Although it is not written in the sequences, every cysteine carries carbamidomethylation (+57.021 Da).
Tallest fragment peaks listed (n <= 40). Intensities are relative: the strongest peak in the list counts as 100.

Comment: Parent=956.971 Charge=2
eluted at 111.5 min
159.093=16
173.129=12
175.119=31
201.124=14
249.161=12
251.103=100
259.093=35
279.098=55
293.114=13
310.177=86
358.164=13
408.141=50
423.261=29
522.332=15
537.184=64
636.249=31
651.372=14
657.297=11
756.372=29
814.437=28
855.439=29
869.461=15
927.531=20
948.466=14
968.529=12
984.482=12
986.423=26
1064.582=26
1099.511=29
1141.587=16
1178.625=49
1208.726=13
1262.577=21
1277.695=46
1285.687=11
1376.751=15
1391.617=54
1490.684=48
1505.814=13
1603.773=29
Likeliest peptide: DYEEVVNHLYEVLYK
How sure: secure, 99%
Mods: none
Calculated mass: 1911.9254 Da
Explained intensity: 78%
Backbone bonds with an ion: 12 of 14
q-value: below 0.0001
From protein: Presequence protease, mitochondrial (A0A8R2AIX7)
Protein positions: 641-655
Measured neutral mass: 1911.927 Da
Residues the ladder does not order: D1-Y2, Y14-K15
Matched peaks: y2 = 310.177 | y3 = 423.261 | y4 = 522.332 | y5 = 651.372 | y6 = 814.437 | y8 = 1064.582 | y9 = 1178.625 | y10 = 1277.695 | y11 = 1376.751 | y12 = 1505.814 | b2 = 279.098 | b3 = 408.141 | b4 = 537.184 | b5 = 636.249 | b8 = 986.423 | b9 = 1099.511 | b10 = 1262.577 | b11 = 1391.617 | b12 = 1490.684 | b13 = 1603.773 | a2 = 251.103 | precursor-NH3++ = 948.466 | internal-EE = 259.093 | internal-YE = 293.114 | internal-EEV = 358.164

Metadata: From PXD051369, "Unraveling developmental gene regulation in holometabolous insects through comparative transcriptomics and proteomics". This one is from Bombyx mori. The protease used was trypsin. Mass spectrometer: Orbitrap Exploris 480. Fragmentation method: HCD.